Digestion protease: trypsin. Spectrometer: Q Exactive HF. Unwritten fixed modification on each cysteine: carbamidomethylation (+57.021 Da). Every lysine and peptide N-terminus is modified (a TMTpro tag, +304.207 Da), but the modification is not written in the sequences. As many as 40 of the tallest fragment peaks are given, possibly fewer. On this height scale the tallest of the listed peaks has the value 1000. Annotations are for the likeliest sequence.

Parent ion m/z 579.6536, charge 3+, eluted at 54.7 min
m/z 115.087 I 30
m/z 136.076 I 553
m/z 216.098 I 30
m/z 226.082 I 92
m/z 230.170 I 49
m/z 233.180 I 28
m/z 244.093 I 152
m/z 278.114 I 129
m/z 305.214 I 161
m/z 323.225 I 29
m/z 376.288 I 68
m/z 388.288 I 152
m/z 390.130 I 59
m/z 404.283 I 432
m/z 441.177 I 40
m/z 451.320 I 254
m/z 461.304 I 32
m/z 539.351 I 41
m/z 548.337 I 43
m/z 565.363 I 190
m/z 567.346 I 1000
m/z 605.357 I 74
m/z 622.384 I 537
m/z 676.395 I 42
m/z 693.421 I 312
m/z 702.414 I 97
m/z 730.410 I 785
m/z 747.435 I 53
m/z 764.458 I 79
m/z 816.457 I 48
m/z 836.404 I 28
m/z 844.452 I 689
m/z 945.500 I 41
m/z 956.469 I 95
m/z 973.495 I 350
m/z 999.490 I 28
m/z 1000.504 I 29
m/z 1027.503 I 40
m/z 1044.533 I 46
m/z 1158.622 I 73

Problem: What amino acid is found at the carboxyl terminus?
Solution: Lysine, K.

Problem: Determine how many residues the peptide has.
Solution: The peptide is 10 residues long.

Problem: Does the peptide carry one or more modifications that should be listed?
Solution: The answer is no.

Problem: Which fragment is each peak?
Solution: 451.320 (y1 +K), 565.363 (y2 +N), 622.384 (y3 +G), 693.421 (y4 +A), 764.458 (y5 +A), 404.283 (b1 +V), 567.346 (b2 +Y), 730.410 (b3 +Y), 844.452 (b4 +N), 973.495 (b5 +E), 1044.533 (b6 +A), 548.337 (y2-NH3), 605.357 (y3-NH3), 676.395 (y4-NH3), 747.435 (y5-NH3), 956.469 (b5-NH3), 1027.503 (b6-NH3), 376.288 (a1), 539.351 (a2), 702.414 (a3), 816.457 (a4), 945.500 (a5), 216.098 (int(NE-CO)), 226.082 (int(NE-H2O)), 244.093 (int(NE)), 278.114 (int(YN)), 441.177 (int(YYN)), 136.076 (immonium Y), 305.214 (cleaved tag)

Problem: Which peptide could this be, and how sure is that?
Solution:
#1 VYYNEAAGNK, 99%

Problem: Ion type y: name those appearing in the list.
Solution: y1, y2, y3, y4 and y5.

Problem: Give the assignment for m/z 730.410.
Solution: The peak at m/z 730.410 is the ion b3, which here means the first 3 residues (VYY), charge 1+.

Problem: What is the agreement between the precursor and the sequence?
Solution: The error is 0.0 ppm, given a calculated m/z of 579.6536.

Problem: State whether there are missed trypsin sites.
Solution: Zero missed sites.